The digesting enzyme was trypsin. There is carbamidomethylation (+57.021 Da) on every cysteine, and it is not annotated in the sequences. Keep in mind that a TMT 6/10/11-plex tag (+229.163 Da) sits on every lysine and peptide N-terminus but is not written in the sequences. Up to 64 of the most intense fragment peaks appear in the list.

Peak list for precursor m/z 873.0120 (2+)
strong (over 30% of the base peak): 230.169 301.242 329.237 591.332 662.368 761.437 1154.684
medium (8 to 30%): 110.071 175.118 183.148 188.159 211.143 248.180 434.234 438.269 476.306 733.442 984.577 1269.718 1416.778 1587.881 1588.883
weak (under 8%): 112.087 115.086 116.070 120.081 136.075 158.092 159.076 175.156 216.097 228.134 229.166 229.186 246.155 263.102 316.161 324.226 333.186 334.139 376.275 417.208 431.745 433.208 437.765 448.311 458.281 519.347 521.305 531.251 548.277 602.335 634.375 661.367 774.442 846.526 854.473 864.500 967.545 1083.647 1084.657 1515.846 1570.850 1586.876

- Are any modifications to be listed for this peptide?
  No.

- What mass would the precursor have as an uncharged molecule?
  1744.009 Da, from (m/z − 1.00728) × 2.

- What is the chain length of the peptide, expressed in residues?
  Its length is 14 residues.

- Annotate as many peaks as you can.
  230.169 cleaved tag; 591.332 b3; 761.437 b5; 662.368 b4; 301.242 a1; 329.237 b1; 1154.684 y11; 175.118 y1; 1416.778 y13; 211.143 int LP; 434.234 y4; 984.577 y9; 476.306 b2; 183.148 int LP-CO; 1269.718 y12; 438.269 int PLLN; 733.442 a5; 854.473 y8-NH3; 1084.657 b8; 324.226 int LPL; 158.092 y1-NH3; 120.081 Imm-F; 1083.647 y10; 531.251 y5-NH3; 334.139 int FDA; 448.311 a2; 112.087 Imm-R-NH3; 548.277 y5; 246.155 y2; 316.161 y3-NH3; 216.097 int NT; 333.186 y3; 263.102 int FD; 864.500 parent-NH3^2; 634.375 a4; 433.208 int FDAV; 228.134 int LN; 417.208 y4-NH3; 967.545 y9-NH3; 159.076 int SA; 774.442 y7

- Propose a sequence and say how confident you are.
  {"VFDAVLPLLNTSAR": "very high, 99%"}

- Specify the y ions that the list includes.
  y1, y2, y3, y4, y5, y7, y9, y10, y11, y12 and y13.

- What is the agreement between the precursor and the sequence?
  Theoretical m/z 873.0116; mass error +0.5 ppm.

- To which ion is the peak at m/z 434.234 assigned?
  Assignment for m/z 434.234: y4, i.e. the last 4 residues (TSAR), charge 1+.

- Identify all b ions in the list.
  b1, b2, b3, b4, b5 and b8.